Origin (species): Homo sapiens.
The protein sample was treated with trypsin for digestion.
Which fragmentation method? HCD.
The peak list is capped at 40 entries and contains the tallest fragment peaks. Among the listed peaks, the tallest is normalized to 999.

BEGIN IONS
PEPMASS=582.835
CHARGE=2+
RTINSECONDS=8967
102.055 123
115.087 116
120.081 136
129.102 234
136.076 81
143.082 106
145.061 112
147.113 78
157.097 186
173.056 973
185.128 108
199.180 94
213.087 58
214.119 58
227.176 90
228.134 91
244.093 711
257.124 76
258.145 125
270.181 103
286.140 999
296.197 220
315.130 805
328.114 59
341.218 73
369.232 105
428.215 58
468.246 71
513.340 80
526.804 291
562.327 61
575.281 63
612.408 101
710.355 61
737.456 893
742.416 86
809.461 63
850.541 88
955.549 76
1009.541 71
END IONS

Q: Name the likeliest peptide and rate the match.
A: [Carbamyl]-EAALPPVSPLK
Posterior probability: 99%
Next best: none

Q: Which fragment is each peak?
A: imm(E) (102.055) | int. AA-CO (115.087) | y1-H2O+ (129.102) | int. AA (143.082) | a1+ (145.061) | y1+ (147.113) | b1+ (173.056) | int. AL (185.128) | b2+ (244.093) | b3+ (315.130) | y7++ (369.232) | b4+ (428.215) | y7+ (737.456) | y8+ (850.541)